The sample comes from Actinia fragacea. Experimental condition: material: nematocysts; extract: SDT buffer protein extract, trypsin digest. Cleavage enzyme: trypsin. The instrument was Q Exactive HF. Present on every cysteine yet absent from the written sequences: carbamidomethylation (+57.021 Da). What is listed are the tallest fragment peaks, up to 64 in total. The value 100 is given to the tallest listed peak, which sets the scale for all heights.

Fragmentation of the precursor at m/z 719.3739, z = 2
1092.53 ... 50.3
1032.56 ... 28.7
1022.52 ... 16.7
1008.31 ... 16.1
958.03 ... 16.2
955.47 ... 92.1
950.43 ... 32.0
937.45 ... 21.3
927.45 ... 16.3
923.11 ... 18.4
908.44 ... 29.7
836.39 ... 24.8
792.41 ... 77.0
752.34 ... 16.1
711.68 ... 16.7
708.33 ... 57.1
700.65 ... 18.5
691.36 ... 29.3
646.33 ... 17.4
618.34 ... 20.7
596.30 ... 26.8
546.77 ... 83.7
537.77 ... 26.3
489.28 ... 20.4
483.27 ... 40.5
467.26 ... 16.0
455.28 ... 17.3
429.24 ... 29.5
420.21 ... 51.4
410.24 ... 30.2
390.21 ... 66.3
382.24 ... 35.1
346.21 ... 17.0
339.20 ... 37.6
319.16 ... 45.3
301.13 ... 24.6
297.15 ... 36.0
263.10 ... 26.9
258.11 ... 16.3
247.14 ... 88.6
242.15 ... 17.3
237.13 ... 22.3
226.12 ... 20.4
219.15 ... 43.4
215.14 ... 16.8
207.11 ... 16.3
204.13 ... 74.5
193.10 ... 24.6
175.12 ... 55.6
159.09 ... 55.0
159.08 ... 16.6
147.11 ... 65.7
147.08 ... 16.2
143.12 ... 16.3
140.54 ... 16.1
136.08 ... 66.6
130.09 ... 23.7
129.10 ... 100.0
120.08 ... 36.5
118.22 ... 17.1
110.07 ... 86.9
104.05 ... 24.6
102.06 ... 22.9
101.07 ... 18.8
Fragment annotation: 147.11 (y1 +K) | 204.13 (y2 +G) | 319.16 (y3 +N[+0.9840]) | 420.21 (y4 +T) | 691.36 (y7 +GTL) | 792.41 (y8 +T) | 955.47 (y9 +Y) | 1092.53 (y10 +H) | 546.77 (y10++) | 596.30 (y11++ +V) | 247.14 (b2 +VF) | 346.21 (b3 +V) | 483.27 (b4 +H) | 646.33 (b5 +Y) | 129.10 (y1-H2O) | 130.09 (y1-NH3) | 537.77 (y10-H2O++) | 219.15 (a2) | 455.28 (a4) | 618.34 (a5) | 159.08 (internal-TG) | 215.14 (internal-TL) | 237.13 (internal-VH) | 301.13 (internal-HY) | 110.07 (Imm-H) | 120.08 (Imm-F) | 136.08 (Imm-Y)
Peptide: VFVHYTGTLTN[+0.9840]GK
ID confidence: confident
Matched intensity: 57%